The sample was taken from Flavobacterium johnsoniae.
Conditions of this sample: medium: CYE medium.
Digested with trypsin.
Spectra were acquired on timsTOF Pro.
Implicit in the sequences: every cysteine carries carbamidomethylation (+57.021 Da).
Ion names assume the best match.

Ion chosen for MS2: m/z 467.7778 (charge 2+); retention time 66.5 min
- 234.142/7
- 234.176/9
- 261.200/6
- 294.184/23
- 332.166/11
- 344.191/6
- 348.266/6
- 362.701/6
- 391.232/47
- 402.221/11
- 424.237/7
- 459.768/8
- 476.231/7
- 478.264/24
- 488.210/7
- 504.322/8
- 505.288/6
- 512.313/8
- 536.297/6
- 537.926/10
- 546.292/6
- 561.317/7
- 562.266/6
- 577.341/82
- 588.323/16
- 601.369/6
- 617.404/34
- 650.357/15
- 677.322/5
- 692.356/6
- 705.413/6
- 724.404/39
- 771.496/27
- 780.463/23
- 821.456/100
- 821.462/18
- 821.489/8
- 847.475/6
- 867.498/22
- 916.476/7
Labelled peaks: [(234.14, "y2"), (332.17, "int MIS"), (362.70, "y6++"), (402.22, "y7-H2O++"), (478.26, "y4"), (577.34, "y5"), (588.32, "b5"), (724.40, "y6"), (821.46, "y7")]
What it could be:
* LPFVMISK, probability 99%
Molecular formula: C45H75N9O10S
Precursor error: +5.7 ppm
Explained intensity: 32%
Protein match: Acetyl-coenzyme A carboxylase carboxyl transferase subunit beta (accD, A5FJY2)
Protein positions: 155-162
Residues the ladder does not order: S7-K8